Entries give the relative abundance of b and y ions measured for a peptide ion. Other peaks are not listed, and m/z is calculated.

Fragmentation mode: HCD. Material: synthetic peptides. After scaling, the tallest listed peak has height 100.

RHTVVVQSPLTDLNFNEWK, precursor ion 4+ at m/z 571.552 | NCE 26
147.113 16 y1
247.645 10 b4 2+
297.180 21 b5 2+
333.192 21 y2
335.526 9 b9 3+
346.714 15 b6 2+
362.177 6 y5 2+
373.221 9 b10 3+
395.215 5 b3
406.903 11 b11 3+
410.743 38 b7 2+
419.198 4 y6 2+
445.246 81 b12 3+
454.259 85 b8 2+
462.235 5 y3
475.740 3 y7 2+
494.283 35 b4
502.785 21 b9 2+
559.327 35 b10 2+
576.278 32 y4
583.777 10 y9 2+
593.352 41 b5
609.851 9 b11 2+
667.365 100 b12 2+
688.846 14 y11 2+
692.420 28 b6
723.346 62 y5
723.907 9 b13 2+
732.362 4 y12 2+
780.928 19 b14 2+
820.479 15 b7
837.389 93 y6
907.511 32 b8
950.473 20 y7
1065.500 26 y8
1166.548 30 y9

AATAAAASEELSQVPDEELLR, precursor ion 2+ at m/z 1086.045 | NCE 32
143.081 4 b2
175.119 16 y1
244.129 12 b3
315.166 14 b4
386.203 22 b5
401.287 10 y3
457.241 21 b6
528.278 11 b7
530.330 11 y4
659.372 31 y5
871.452 100 y7
970.520 33 y8
1098.579 13 y9
1185.611 41 y10
1298.695 17 y11
1427.738 18 y12
1556.780 7 y13
1643.812 26 y14
1714.849 15 y15

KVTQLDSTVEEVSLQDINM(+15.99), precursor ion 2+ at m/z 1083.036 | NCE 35
166.053 42 y1
228.171 4 b2
280.096 100 y2
329.218 4 b3
393.180 6 y3
457.277 5 b4
508.207 4 y4
551.293 3 b10 2+
570.361 9 b5
615.814 4 b11 2+
636.266 2 y5
685.388 20 b6
708.864 3 b13 2+
772.420 5 b7
873.468 14 b8
972.536 16 b9

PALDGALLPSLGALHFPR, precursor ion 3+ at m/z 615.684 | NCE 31
169.097 48 b2
175.119 5 y1
272.172 14 y2
278.653 8 y4 2+
282.181 18 b3
335.195 4 y5 2+
370.714 4 y6 2+
397.208 29 b4
399.224 8 y7 2+
419.240 15 y3
454.230 2 b5
455.767 8 y8 2+
499.283 6 y9 2+
525.267 19 b6
547.809 100 y10 2+
556.299 23 y4
604.351 23 y11 2+
638.351 35 b7
660.893 6 y12 2+
669.383 12 y5
696.411 3 y13 2+
724.922 10 y14 2+
740.420 9 y6
751.435 24 b8
782.436 13 y15 2+
797.442 41 y7
838.978 12 y16 2+
874.496 5 y17 2+
910.526 11 y8
935.520 5 b10
997.558 15 y9
1094.611 84 y10
1176.662 2 b13
1207.695 7 y11
1320.779 2 y12

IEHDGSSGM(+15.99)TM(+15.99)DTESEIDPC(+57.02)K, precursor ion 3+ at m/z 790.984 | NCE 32
147.113 5 y1
243.134 3 b2
307.143 10 y2
380.193 9 b3
404.196 100 y3
495.220 8 b4
519.223 19 y4
552.241 4 b5
632.307 10 y5
639.273 8 b6
697.764 5 b13 2+
761.350 12 y6
783.327 13 b8
848.382 33 y7
930.362 15 b9
977.424 17 y8
1031.410 4 b10
1078.472 13 y9
1178.445 4 b11
1193.499 13 y10

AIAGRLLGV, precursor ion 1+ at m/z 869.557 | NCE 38
118.086 1 y1
175.108 4 y2
185.128 59 b2
256.166 31 b3
288.192 7 y3
313.187 14 b4
401.276 3 y4
469.288 100 b5
557.377 7 y5
582.372 16 b6
614.398 9 y6
685.436 9 y7
695.456 14 b7
752.478 15 b8
798.520 2 y8

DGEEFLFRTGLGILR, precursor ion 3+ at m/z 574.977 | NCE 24
173.056 18 b2
175.119 2 y1
201.147 1 y3 2+
229.658 1 y4 2+
286.200 1 y5 2+
288.203 2 y2
302.098 27 b3
314.711 1 y6 2+
365.235 1 y7 2+
401.287 1 y3
431.141 12 b4
443.285 20 y8 2+
458.309 17 y4
497.735 3 b8 2+
516.819 65 y9 2+
548.259 1 b9 2+
571.393 5 y5
573.361 73 y10 2+
576.770 2 b10 2+
578.209 6 b5
628.414 5 y6
633.312 1 b11 2+
646.896 100 y11 2+
661.822 1 b12 2+
691.293 3 b6
711.417 93 y12 2+
718.364 1 b13 2+
729.462 6 y7
775.938 17 y13 2+
804.449 4 y14 2+
838.362 1 b7
994.463 1 b8
1095.510 1 b9
1152.532 1 b10
1322.638 1 b12